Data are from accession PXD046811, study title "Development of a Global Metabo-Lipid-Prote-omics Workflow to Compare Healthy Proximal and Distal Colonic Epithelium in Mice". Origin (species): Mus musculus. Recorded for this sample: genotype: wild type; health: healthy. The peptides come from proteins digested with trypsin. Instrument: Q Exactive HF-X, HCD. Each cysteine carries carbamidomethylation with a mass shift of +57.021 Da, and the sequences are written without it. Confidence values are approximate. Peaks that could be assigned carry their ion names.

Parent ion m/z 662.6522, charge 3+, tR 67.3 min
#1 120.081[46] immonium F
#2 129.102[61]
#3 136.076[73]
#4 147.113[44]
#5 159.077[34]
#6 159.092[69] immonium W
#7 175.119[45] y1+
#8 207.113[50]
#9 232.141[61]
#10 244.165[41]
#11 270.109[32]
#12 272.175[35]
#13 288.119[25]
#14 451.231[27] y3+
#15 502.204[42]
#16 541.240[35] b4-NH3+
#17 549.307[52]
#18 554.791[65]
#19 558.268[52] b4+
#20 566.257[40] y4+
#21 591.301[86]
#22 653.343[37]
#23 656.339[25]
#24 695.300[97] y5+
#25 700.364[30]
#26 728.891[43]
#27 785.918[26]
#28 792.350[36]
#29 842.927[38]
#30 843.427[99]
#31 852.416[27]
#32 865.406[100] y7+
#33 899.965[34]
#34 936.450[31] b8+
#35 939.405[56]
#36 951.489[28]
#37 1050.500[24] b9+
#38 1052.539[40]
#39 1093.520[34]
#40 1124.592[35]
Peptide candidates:
- KWENPPPSNAGLEDFER: 99%
Molecular formula: C88H128N24O29
Precursor mass error: +3.5 ppm
Share of listed intensity explained: 31%
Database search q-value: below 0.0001